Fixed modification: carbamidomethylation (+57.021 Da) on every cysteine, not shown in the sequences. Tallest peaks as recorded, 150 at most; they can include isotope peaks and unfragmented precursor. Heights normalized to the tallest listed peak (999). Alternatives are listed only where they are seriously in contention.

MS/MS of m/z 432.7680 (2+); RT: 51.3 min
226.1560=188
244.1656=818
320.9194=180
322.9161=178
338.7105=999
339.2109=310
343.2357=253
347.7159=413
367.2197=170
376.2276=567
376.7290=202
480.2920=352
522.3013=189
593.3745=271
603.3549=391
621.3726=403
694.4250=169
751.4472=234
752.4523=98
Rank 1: LGTIHVPK (confidence 99%)
Mods: none | Elemental formula: C40H69N11O10 | Error: -1.7 ppm | Cleavages seen: 6 of 7 | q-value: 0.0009 | Protein match: Serine-repeat antigen protein 6 (SERA6, Q9TY96) | Residues: 872-879 | Taxon: Plasmodium falciparum
Assignments: 226.1560 y2-H2O, 244.1656 y2, 338.7105 y6-H2O²⁺, 339.2109 y6-H2O²⁺ 13C, 343.2357 y3, 347.7159 y6²⁺, 367.2197 y7-H2O²⁺, 376.2276 y7²⁺, 376.7290 y7²⁺ 13C, 480.2920 y4, 522.3013 b5, 593.3745 y5, 603.3549 b6-H2O, 621.3726 b6, 694.4250 y6, 751.4472 y7, 752.4523 y7 13C

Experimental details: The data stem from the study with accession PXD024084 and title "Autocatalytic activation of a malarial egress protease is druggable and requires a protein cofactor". Origin (species): Plasmodium falciparum 3D7. Recorded for this sample: material: schizonts (in human erythrocytes); extract: anti-HA immunoprecipitate, SDS-PAGE gel band; fraction: gel band A. Protease used: trypsin. The measurements used Orbitrap Fusion Lumos as the mass spectrometer and CID for fragmentation.